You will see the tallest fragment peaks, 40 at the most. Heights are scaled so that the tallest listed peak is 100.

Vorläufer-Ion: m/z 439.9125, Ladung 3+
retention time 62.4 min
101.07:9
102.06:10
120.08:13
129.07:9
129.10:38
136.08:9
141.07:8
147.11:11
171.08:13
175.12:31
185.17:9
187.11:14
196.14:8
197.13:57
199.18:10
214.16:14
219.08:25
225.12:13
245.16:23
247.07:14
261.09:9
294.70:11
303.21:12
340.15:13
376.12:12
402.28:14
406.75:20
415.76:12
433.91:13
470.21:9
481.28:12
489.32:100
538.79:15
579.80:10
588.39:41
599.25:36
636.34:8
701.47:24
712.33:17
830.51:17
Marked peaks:
y1 175.12
y2 303.21
y3 402.28
y4 489.32
y4^2 245.16
y5 588.39
y5^2 294.70
y6 701.47
y7 830.51
y7^2 415.76
y8^2 481.28
y9^2 538.79
y7-18^2 406.75
b2-17 225.12
b3-17 340.15
b4-18 470.21
b5-18 599.25
b6-18 712.33
a1 101.07
a2 214.16
prec-18^3 433.91
int VS 187.11
int DM-28 219.08
int DM 247.07
int ME 261.09
int DME 376.12
E immonium 102.06
Best hit: QLDMELVSVKR
Confidence: confident
Could also be: -
Modifications: none | Calculated mass: 1316.7122 Da | Mass error: +2.6 ppm | Intensity explained: 73% | Protein: REST corepressor 1 (RCOR1, Q9UKL0) | Location: 340-350 | Taxon: Homo sapiens

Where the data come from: Sample: Homo sapiens. The sample: treatment: SP1 motif DNA; method: label-free; reduction/alkylation: TCEP and MMTS. Proteins were cut into peptides with trypsin. Note that fragmentation was by HCD.